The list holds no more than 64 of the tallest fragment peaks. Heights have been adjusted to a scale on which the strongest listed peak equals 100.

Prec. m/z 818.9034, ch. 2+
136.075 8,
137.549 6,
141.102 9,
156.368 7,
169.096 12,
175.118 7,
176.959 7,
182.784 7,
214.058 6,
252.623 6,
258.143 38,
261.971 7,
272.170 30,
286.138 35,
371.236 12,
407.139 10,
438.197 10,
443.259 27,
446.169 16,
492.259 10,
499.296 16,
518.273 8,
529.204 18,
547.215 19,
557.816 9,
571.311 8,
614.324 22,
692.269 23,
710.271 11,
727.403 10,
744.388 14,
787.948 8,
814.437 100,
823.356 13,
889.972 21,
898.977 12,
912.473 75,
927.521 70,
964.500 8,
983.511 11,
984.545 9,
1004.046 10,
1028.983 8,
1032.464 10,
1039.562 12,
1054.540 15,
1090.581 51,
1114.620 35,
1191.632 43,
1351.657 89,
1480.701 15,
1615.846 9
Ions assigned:
  175.118 y1+ +R
  272.170 y2+ +P
  371.236 y3+ +V
  499.296 y4+ +Q
  614.324 y5+ +D
  727.403 y6+ +I
  814.437 y7+ +S
  927.521 y8+ +I
  1090.581 y9+ +Y
  1191.632 y10+ +T
  1351.657 y11+ +C(+57.02)
  1480.701 y12+ +E
  286.138 b2+ +(+57.02)-VE
  446.169 b3+ +C(+57.02)
  547.215 b4+ +T
  710.271 b5+ +Y
  823.356 b6+ +I
  529.204 b4-H2O+
  692.269 b5-H2O+
  258.143 a2+
  136.075 immonium Y
Suggested sequence: (+57.02)-VEC(+57.02)TYISIDQVPR (probable, 85%)
PTMs: carbamidomethylation on the N-terminus and carbamidomethylation on C3
Molecular formula: C70H113N19O24S
Calculated mass: 1635.7927 Da
Precursor error: -0.3 ppm
Explained intensity: 62%
Bonds covered: 12 of 12
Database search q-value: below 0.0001
Protein match: Secernin-1 (SCRN1, Q12765)
Organism: Homo sapiens
Order not shown by the fragments: none

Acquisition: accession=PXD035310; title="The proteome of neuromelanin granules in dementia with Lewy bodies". Sample: Homo sapiens. Laser microdissected neuromelanin granules or surrounding substantia nigra tissue; formic acid, sonication, DTT/iodoacetamide, trypsin digestion; nano LC C18 105 min gradient on Orbitrap Fusion Lumos, DDA with HCD or PRM; label-free quantification. Cleaved with trypsin. Setup: Orbitrap Fusion Lumos, HCD.